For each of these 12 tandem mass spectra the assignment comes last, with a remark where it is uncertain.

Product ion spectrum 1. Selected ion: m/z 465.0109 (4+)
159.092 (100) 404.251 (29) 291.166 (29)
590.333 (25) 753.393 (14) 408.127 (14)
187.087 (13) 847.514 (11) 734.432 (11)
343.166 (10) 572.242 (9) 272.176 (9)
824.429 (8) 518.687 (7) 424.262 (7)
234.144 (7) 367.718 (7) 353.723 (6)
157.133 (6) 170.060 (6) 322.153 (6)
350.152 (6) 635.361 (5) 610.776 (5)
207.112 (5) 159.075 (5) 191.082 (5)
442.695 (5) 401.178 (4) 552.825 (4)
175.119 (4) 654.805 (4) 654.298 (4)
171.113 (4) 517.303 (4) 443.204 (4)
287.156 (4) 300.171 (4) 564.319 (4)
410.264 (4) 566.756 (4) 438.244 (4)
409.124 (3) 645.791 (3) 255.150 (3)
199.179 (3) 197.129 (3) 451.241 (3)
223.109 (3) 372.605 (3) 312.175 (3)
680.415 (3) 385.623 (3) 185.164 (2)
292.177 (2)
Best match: NKHAIAVIWAYWLGSK
Confidence: secure, 99%
Runners-up: none
Calculated mass: 1856.0097 Da
Matched intensity: 65%
From protein: Unconventional myosin-Ib (MYO1B, O43795)
What each peak is: imm. W 159.092; AV internal 171.113; y2 234.144; IW-CO internal 272.176; y5-NH3²⁺ 287.156; y3 291.166; IW internal 300.171; YW-CO internal 322.153; YW internal 350.152; b7²⁺ 367.718; y4 404.251; b8²⁺ 424.262; b4 451.241; b9²⁺ 517.303; b10²⁺ 552.825; b5 564.319; y5 590.333; b6 635.361; b7 734.432; y6 753.393; y7 824.429; b8 847.514

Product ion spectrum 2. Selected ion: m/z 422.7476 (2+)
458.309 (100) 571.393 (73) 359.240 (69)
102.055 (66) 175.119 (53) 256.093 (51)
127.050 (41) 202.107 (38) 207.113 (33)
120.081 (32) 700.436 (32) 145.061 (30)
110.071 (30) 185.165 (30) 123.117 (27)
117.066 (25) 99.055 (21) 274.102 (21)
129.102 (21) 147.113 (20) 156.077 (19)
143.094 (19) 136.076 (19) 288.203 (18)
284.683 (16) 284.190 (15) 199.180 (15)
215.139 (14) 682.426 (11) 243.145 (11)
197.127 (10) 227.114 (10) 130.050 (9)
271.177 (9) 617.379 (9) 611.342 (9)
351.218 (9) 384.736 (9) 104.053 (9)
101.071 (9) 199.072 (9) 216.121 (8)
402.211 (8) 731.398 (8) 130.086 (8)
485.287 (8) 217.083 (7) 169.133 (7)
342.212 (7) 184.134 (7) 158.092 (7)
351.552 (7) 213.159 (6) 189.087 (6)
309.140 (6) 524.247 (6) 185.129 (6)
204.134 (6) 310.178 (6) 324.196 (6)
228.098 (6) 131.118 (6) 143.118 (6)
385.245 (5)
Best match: GSELVALR
Confidence: secure, 99%
Runners-up: none
Calculated mass: 843.4814 Da
Matched intensity: 55%
From protein: Leucine zipper putative tumor suppressor 2 (LZTS2, Q9BRK4)
What each peak is: imm. E 102.055; a2 117.066; b2-H2O 127.050; b2 145.061; y1-NH3 158.092; y1 175.119; AL internal 185.129; LV-CO internal 185.165; SE-CO internal 189.087; SE-H2O internal 199.072; LV internal 213.159; SE internal 217.083; b3-H2O 256.093; y2-NH3 271.177; b3 274.102; y2 288.203; y3-NH3 342.212; y3 359.240; y4 458.309; y5 571.393; y6-H2O 682.426; y6 700.436

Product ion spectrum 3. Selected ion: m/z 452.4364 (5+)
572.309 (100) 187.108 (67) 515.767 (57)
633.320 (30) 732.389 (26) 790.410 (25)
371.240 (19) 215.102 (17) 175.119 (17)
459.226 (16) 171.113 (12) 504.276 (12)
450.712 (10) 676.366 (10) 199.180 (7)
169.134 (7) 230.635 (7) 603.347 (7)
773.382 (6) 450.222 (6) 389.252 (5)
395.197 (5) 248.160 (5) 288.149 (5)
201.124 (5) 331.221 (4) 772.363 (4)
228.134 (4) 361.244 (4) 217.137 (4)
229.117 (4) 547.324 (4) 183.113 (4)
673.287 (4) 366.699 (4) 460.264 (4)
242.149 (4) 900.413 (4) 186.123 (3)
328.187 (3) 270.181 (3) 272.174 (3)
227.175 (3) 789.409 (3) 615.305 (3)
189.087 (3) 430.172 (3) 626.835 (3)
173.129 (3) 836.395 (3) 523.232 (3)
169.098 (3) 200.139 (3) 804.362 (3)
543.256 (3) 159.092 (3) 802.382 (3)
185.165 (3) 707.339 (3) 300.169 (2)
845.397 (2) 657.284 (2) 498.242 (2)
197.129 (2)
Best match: LMLHMHVDRDPQESVVPVR
Confidence: uncertain, 60%
Runners-up: none
What each peak is: y1 175.119; y3²⁺ 186.123; a2 217.137; b7³⁺ 288.149; y3 371.240; b14-H2O²⁺ 836.395; b14²⁺ 845.397

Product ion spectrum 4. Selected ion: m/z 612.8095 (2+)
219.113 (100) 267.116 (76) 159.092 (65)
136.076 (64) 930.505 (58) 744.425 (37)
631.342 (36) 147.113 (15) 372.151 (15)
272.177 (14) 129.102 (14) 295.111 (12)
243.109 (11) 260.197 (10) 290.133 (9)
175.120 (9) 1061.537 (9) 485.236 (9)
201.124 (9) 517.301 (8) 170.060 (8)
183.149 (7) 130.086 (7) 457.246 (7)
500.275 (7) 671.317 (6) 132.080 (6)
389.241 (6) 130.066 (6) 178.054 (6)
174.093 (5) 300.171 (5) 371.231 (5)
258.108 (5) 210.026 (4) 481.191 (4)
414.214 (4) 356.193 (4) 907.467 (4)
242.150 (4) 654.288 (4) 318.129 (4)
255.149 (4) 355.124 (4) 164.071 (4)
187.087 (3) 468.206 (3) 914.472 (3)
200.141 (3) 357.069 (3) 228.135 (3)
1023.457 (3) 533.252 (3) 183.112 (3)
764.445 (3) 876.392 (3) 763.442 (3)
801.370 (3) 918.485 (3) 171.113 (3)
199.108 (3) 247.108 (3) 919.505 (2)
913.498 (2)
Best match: YMWINQELK
Confidence: secure, 99%
Runners-up: none
Calculated mass: 1223.6009 Da
Matched intensity: 69%
From protein: Kinesin-like protein KIF7 (KIF7, Q2M1P5)
What each peak is: y1-H2O 129.102; y1-NH3 130.086; imm. Y 136.076; y1 147.113; imm. W 159.092; IN-CO internal 200.141; IN internal 228.135; NQ internal 243.109; QE internal 258.108; y2 260.197; a2 267.116; WI-CO internal 272.177; MW-CO internal 290.133; b2 295.111; WI internal 300.171; MW internal 318.129; INQ internal 356.193; y3-H2O 371.231; NQE internal 372.151; y3 389.241; WIN internal 414.214; y7-NH3²⁺ 457.246; b3 481.191; INQE internal 485.236; y4-NH3 500.275; y4 517.301; y5 631.342; y6 744.425; y7 930.505; y8 1061.537

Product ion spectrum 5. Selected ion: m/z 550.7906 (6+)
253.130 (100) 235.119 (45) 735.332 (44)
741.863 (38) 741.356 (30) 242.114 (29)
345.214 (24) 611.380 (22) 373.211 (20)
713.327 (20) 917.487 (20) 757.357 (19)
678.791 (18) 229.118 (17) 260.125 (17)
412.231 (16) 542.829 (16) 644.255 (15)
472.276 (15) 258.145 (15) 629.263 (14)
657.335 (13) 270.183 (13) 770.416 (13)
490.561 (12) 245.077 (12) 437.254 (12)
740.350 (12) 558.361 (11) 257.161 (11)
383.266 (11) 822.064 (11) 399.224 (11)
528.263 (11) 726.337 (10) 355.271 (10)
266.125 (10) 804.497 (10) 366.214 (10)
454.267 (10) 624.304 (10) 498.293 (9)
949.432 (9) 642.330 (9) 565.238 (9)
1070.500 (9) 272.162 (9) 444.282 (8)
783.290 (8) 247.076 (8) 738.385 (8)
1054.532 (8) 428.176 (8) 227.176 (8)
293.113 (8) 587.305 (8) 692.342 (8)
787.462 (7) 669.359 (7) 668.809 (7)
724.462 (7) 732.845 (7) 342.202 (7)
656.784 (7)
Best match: LVGILDILDEENRLPQPSDQHFTSAVHQK
Confidence: probable, 90%
Runners-up: none
Calculated mass: 3298.6946 Da
Matched intensity: 24%
From protein: Unconventional myosin-VI (MYO6, Q9UM54)
What each peak is: y2-H2O 257.161; y2-NH3 258.145; b3 270.183; a4 355.271; b4 383.266; y3 412.231; b6 611.380; y6 669.359; b7 724.462; y13-NH3²⁺ 732.845; y13²⁺ 741.356; y13²⁺ iso1 741.863; y7 770.416; y8 917.487; y9 1054.532

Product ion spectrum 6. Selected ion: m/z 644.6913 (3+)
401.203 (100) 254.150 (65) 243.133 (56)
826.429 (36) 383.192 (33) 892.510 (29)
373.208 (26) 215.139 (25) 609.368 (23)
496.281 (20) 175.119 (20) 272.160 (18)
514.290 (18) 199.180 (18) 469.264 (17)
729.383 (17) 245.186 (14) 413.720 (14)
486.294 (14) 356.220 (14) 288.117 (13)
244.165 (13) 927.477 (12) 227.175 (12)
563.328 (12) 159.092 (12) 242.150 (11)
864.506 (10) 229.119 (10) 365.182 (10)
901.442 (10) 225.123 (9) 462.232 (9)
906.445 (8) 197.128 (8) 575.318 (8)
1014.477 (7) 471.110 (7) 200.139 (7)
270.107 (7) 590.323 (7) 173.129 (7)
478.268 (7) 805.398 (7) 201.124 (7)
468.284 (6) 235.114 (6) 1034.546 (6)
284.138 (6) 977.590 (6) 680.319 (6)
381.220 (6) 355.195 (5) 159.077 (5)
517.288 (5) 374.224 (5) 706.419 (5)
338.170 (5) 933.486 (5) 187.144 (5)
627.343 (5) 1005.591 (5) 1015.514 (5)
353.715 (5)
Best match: IRIPEPWITPPDLQEK
Confidence: probable, 90%
Runners-up: none
Calculated mass: 1931.0516 Da
Matched intensity: 20%
From protein: Zinc finger protein RFP (TRIM27, P14373)
What each peak is: imm. W 159.092; b6²⁺ 353.715; y7²⁺ 413.720; y4 517.288; b5 609.368; b6 706.419; y6 729.383; y7 826.429; a7 864.506; b7 892.510; y8 927.477; a8 977.590; b8 1005.591

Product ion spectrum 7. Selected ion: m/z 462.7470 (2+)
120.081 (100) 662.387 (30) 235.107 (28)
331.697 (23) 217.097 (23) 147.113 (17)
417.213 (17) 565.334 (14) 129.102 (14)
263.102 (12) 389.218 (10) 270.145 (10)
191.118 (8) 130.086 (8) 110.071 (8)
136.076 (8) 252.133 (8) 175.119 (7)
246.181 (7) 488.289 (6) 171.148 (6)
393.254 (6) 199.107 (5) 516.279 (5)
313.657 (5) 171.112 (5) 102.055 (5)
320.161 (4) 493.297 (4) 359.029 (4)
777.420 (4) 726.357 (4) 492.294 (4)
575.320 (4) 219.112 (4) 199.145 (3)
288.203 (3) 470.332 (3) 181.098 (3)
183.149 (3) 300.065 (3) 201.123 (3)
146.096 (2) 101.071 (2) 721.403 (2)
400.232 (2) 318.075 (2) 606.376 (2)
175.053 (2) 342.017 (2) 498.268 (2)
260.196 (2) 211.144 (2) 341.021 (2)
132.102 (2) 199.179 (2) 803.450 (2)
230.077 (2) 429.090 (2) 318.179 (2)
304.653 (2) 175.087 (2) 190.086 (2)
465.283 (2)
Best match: FDPTAFVK
Confidence: secure, 99%
Runners-up: none
Calculated mass: 923.4753 Da
Matched intensity: 68%
From protein: Centrosomal protein CCDC61 (CCDC61, Q9Y6R9)
What each peak is: imm. F 120.081; y1-H2O 129.102; y1-NH3 130.086; y1 147.113; PT-CO internal 171.112; PT-H2O internal 181.098; AF-CO internal 191.118; PT internal 199.107; AF internal 219.112; a2 235.107; y2 246.181; PTA-H2O internal 252.133; b2 263.102; PTA internal 270.145; AFV internal 318.179; TAF internal 320.161; y6²⁺ 331.697; y3 393.254; PTAF internal 417.213; PTAFV internal 516.279; y5 565.334; y6 662.387; y7 777.420

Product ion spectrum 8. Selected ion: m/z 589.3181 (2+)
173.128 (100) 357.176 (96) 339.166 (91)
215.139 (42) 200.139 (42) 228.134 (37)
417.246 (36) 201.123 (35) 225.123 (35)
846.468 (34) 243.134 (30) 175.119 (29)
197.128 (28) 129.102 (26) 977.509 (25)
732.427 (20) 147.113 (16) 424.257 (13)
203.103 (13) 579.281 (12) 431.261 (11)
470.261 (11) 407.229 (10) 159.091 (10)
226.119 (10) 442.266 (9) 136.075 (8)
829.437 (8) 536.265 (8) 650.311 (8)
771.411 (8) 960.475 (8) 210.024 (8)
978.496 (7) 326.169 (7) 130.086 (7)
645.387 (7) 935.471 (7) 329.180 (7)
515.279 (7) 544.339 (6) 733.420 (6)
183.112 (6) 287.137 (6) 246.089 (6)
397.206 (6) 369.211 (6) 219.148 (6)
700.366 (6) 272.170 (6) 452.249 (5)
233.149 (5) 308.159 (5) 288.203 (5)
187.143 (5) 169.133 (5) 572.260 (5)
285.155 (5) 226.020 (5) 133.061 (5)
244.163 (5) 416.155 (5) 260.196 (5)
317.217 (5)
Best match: SLMNSTINGIK
Confidence: secure, 99%
Runners-up: none
Calculated mass: 1176.6173 Da
Matched intensity: 31%
From protein: Unconventional myosin-Vc (MYO5C, Q9NQX4)
What each peak is: y1-H2O 129.102; y1-NH3 130.086; y1 147.113; a2 173.128; b2-H2O 183.112; b2 201.123; y2 260.196; ING internal 285.155; y3 317.217; TIN internal 329.180; y4 431.261; y5 544.339; y6 645.387; y7 732.427; y8-NH3 829.437; y8 846.468; y9-NH3 960.475; y9 977.509

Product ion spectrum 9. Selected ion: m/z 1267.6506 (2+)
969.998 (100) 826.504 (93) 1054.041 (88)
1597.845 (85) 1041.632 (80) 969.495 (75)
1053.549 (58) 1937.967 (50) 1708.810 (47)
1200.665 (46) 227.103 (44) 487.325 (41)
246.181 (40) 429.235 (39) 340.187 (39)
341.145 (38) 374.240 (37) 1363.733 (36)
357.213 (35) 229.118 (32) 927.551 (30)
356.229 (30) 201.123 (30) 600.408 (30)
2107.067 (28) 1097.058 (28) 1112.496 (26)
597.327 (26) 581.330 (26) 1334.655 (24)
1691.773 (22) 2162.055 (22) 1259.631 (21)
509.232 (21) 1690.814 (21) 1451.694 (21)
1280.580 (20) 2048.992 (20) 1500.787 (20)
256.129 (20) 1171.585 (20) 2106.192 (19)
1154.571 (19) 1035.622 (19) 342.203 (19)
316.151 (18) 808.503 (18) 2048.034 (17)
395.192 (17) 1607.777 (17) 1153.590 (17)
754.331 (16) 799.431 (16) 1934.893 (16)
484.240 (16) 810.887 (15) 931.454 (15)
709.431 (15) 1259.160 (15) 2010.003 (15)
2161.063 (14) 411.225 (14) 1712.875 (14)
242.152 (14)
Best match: IDISPAPENPHYC[+57.0215]LTPELLQVK
Confidence: secure, 99%
Runners-up: none
Calculated mass: 2533.2887 Da
Matched intensity: 72%
From protein: Dedicator of cytokinesis protein 7 (DOCK7, Q96N67)
What each peak is: a2 201.123; PE internal 227.103; b2 229.118; LQ internal 242.152; y2 246.181; SPA internal 256.129; DIS internal 316.151; PEL internal 340.187; PEN internal 341.145; b3 342.203; y3-H2O 356.229; y3-NH3 357.213; y3 374.240; PAPE internal 395.192; b4-H2O 411.225; b4 429.235; y4 487.325; PELLQ internal 581.330; b6 597.327; y5 600.408; y13²⁺ 799.431; y7-H2O 808.503; y7 826.504; y8 927.551; y16²⁺ 969.495; y16²⁺ iso1 969.998; y18²⁺ 1053.549; y19²⁺ 1097.058; y20²⁺ 1153.590; b11 1171.585; y10 1200.665; b12 1334.655; y11 1363.733; y12 1500.787; y13 1597.845; b15-NH3 1691.773; b15 1708.810; b17 1934.893; y16 1937.967; b19 2161.063; b19 iso1 2162.055

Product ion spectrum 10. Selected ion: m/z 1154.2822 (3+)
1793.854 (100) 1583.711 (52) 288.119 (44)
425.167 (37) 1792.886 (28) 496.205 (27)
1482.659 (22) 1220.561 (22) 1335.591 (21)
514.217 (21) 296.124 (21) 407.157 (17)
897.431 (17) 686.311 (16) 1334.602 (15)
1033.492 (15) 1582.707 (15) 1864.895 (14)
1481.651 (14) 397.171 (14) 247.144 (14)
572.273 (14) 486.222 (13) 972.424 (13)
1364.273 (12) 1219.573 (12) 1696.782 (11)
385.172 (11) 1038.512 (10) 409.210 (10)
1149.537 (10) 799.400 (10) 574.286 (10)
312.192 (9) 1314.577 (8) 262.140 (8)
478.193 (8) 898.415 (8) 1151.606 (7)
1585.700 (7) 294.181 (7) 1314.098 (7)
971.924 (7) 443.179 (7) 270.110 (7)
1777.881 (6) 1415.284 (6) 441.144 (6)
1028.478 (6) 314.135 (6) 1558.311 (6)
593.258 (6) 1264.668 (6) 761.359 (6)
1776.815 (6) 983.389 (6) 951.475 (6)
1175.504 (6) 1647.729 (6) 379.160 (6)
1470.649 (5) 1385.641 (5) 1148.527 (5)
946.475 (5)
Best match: FVVDGDTPLIENGKVVSIIAELLSTKTDMVEK
Confidence: uncertain, 60%
Runners-up: none
What each peak is: b2 247.144; y8 951.475; y9 1038.512; y10 1151.606; y11 1264.668; y25²⁺ 1364.273; y29²⁺ 1558.311

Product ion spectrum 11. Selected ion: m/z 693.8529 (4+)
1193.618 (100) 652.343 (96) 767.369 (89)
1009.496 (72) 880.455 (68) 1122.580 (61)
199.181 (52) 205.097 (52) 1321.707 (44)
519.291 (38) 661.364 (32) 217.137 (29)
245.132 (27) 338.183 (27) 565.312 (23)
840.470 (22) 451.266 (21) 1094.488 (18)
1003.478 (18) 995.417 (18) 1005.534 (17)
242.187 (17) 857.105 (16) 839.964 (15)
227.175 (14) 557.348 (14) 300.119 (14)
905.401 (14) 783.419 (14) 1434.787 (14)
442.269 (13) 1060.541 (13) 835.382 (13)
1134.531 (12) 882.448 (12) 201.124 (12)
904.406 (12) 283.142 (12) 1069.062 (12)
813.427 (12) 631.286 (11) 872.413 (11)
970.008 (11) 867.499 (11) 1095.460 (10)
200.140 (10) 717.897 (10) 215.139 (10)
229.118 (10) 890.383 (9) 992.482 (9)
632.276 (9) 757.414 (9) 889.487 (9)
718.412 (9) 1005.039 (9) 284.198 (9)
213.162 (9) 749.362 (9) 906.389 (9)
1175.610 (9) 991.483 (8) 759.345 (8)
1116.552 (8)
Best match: GFMDGKQAC[+57.0215]VLMIKALELDSNLYR
Confidence: secure, 99%
Runners-up: none
Calculated mass: 2771.3809 Da
Matched intensity: 74%
From protein: Myosin-9 (MYH9, P35579)
What each peak is: KA internal 200.140; LD-CO internal 201.124; b2 205.097; VL internal 213.162; LM-CO internal 217.137; LD internal 229.118; IK internal 242.187; LM internal 245.132; y2 338.183; KALE internal 442.269; y3 451.266; y4 565.312; y5 652.343; y11²⁺ 661.364; y12²⁺ 717.897; y6-H2O 749.362; y6 767.369; y13²⁺ 783.419; b8 835.382; y14²⁺ 839.964; y14²⁺ iso1 840.470; y7 880.455; b16²⁺ 882.448; y15²⁺ 889.487; y8-H2O 991.483; y8-NH3 992.482; b9 995.417; y17²⁺ 1005.039; y17²⁺ iso1 1005.534; y8 1009.496; y18-NH3²⁺ 1060.541; y18²⁺ 1069.062; b10 1094.488; y9 1122.580; y10-H2O 1175.610; y10 1193.618; y11 1321.707; y12 1434.787

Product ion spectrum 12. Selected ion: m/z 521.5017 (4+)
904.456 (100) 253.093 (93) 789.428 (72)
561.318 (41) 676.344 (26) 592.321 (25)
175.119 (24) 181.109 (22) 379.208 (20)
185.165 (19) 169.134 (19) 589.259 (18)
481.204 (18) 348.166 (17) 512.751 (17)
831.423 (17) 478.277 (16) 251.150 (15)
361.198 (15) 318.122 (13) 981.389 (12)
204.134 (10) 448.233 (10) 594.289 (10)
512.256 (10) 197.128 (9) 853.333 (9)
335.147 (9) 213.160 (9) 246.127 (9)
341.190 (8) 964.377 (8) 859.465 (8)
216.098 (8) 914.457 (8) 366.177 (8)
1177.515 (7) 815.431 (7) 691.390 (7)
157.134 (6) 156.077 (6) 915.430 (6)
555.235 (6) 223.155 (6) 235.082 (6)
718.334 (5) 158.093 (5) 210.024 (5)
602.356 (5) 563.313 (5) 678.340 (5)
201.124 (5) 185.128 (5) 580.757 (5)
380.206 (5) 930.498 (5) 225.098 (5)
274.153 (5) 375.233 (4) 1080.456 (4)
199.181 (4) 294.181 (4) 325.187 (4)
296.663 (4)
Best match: FSHC[+57.0215]SFSQPVFPYLNPR
Confidence: probable, 90%
Runners-up: none
Calculated mass: 2081.9782 Da
Matched intensity: 9%
From protein: Tripartite motif-containing protein 5 (TRIM5, Q9C035)
What each peak is: y1-NH3 158.093; y1 175.119; y6²⁺ 380.206; b10²⁺ 589.259; b7 853.333; b8 981.389; b10 1177.515

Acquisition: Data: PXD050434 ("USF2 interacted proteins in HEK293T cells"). Taxon: Homo sapiens. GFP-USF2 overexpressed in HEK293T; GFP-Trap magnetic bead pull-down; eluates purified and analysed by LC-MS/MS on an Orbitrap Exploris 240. The digesting enzyme was trypsin. The spectra come from Orbitrap Exploris 240, and fragmentation was by HCD.